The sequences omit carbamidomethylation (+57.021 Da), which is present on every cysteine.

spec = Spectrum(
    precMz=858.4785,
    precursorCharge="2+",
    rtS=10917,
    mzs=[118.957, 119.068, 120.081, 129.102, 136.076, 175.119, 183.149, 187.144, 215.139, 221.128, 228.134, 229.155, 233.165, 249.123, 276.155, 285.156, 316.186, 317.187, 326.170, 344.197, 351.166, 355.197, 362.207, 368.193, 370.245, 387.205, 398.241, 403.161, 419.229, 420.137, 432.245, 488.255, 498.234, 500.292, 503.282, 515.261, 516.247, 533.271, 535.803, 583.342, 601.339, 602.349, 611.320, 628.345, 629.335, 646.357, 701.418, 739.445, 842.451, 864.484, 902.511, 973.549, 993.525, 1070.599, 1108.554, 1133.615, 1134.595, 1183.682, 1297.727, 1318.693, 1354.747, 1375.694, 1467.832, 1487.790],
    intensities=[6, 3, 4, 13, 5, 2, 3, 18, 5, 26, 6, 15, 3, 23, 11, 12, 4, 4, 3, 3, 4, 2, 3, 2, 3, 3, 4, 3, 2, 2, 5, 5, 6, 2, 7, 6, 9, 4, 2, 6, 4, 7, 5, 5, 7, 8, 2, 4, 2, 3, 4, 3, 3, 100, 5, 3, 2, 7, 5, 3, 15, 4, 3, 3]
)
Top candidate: TFIGNLPAYRPGLSPL [confident]
PTMs: none; Elemental formula: C81H126N20O21; Calculated mass: 1714.9406 Da; Precursor mass error: +1.1 ppm; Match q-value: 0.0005; Specificity: one end was not made by the enzyme; Order not shown by the fragments: T1-F2, P11-L13, P15-L16
Marked peaks: 120.081 -> imm(F); 136.076 -> imm(Y); 221.128 -> a2+; 228.134 -> internal-NL; 229.155 -> y2+; 249.123 -> b2+; 285.156 -> internal-IGN; 316.186 -> y3+; 344.197 -> b3-H2O+; 355.197 -> internal-PGLS; 362.207 -> b3+; 398.241 -> internal-IGNL; 419.229 -> b4+; 515.261 -> b5-H2O+; 516.247 -> b5-NH3+; 533.271 -> b5+; 535.803 -> y10++; 583.342 -> y6+; 628.345 -> b6-H2O+; 629.335 -> b6-NH3+; 646.357 -> b6+; 739.445 -> y7+; 902.511 -> y8+; 973.549 -> y9+; 1070.599 -> y10+; 1133.615 -> b10+; 1183.682 -> y11+; 1297.727 -> y12+; 1354.747 -> y13+; 1467.832 -> y14+; 1487.790 -> b14+

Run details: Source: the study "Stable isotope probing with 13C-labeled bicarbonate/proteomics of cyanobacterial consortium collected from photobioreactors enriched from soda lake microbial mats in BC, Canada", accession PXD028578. Species sampled: Phormidium sp. OSCR. Conditions of this sample: material: cell pellet; treatment: 13C-bicarbonate (2% 13C); setting: stirred photobioreactor, 16:8 h light:dark. The sample was digested using trypsin. MS2 spectra: HCD, acquired on Q Exactive.